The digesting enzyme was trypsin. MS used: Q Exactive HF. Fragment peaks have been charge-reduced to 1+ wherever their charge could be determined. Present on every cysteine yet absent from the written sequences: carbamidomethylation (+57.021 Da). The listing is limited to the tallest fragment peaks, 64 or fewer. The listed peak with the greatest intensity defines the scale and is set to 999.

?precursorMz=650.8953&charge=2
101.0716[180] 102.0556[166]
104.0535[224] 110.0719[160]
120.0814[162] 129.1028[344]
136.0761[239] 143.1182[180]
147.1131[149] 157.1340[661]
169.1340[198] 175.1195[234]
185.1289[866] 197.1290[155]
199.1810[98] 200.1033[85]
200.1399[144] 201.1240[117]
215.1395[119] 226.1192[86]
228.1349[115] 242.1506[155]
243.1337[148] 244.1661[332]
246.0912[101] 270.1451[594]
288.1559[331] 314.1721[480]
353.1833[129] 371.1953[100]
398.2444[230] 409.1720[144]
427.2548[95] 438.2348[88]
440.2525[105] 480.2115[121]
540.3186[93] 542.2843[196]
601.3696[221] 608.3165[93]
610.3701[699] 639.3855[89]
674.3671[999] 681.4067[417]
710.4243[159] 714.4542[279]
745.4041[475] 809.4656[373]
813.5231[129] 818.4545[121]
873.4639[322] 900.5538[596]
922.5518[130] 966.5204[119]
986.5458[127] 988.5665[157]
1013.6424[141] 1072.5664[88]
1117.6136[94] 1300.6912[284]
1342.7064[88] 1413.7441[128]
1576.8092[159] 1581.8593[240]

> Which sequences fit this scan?
SSLISVLSAAKPK - near certain

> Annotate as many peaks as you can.
129.1028,y1-H2O
147.1131,y1
244.1661,y2
270.1451,b3-H2O
288.1559,b3
601.3696,y6
714.4542,y7
813.5231,y8
900.5538,y9
1013.6424,y10

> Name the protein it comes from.
GTPase Obg (obg, A0ABY3Z694), residues 173 to 185.

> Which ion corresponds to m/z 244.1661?
At m/z 244.1661 the ion is y2, which denotes the last 2 residues (PK), charge 1+.

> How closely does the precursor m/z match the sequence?
Calc. m/z 650.8954, error -0.1 ppm.